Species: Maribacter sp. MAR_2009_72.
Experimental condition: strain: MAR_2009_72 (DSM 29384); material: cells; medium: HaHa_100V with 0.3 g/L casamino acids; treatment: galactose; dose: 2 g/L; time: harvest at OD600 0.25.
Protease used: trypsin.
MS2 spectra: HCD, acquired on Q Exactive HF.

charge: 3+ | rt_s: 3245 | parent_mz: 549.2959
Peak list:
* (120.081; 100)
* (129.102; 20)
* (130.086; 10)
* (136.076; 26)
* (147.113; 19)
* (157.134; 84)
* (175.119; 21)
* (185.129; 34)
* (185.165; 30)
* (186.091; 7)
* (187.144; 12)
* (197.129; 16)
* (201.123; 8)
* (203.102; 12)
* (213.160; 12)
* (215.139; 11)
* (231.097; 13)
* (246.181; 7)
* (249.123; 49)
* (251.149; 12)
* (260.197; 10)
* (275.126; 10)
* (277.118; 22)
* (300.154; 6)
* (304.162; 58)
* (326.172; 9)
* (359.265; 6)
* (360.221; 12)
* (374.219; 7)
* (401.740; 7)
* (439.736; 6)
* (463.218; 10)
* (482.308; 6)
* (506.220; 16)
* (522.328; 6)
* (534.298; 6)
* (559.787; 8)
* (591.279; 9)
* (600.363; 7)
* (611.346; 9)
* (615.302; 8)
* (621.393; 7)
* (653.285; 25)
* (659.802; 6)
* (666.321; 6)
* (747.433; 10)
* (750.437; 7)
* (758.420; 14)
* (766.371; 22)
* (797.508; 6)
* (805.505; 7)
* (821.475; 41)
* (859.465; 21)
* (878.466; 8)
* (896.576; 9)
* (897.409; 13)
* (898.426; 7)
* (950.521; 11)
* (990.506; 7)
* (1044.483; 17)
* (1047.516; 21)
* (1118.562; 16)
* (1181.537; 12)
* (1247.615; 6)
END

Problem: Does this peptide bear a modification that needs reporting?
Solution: No modifications to list.

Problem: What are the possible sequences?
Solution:
1) AILTEAGMTFEHVVK (prob. 90%)

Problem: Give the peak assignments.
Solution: immonium F = 120.081 | a(2) = 157.134 | b(2) = 185.129 | y(7) = 859.465 | y(1)-H2O = 129.102 | y(1) = 147.113 | y(10) = 1118.562 | y(6) = 758.420 | y(1)-NH3 = 130.086 | y(5) = 611.346 | y(11)-H2O²⁺ = 615.302 | y(10)²⁺ = 559.787 | y(2) = 246.181 | y(8) = 990.506 | y(12)-NH3²⁺ = 666.321 | y(4) = 482.308 | y(11) = 1247.615

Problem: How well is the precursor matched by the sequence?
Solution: A theoretical m/z of 549.2921 puts the error at +6.9 ppm.

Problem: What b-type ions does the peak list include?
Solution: b2.

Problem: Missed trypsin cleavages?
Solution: It has none.